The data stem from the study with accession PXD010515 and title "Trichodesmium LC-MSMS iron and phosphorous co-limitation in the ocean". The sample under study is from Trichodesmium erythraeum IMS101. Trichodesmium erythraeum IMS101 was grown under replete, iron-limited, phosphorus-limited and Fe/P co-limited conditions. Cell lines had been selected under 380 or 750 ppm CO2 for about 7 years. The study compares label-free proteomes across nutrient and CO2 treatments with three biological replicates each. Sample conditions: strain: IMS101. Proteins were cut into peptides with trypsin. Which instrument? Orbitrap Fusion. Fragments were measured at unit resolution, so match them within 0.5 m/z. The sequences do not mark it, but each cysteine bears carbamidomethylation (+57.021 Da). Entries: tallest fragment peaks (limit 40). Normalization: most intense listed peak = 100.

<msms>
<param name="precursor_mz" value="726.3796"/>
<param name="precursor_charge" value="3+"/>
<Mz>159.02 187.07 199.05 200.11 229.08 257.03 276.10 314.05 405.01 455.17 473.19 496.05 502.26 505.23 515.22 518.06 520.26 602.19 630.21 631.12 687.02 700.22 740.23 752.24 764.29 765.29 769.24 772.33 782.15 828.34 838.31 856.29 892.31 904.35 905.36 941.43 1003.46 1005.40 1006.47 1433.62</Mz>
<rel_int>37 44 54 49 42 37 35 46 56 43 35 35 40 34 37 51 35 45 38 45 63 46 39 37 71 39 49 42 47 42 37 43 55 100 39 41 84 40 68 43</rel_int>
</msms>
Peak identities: 199.05 is a2; 257.03 is y2-H2O; 314.05 is a3; 502.26 is y9++; 602.19 is y11++; 631.12 is b5; 838.31 is y15++; 904.35 is y8; 905.36 is y8 isotope; 1003.46 is y9; 1433.62 is y13
Best hit: LLDCEITESIVGEGCILKK
Probability: 0.90
Next best: nothing close
Calculated mass: 2176.1119 Da
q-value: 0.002
Source protein: Glucose-1-phosphate adenylyltransferase (Tery_4395, Q10WJ1)
Taxon: Trichodesmium erythraeum
Precursor neutral mass: 2176.117 Da
Order not fixed by the main ion series: L1-C4, T7-E8, S9-I10, G12-K19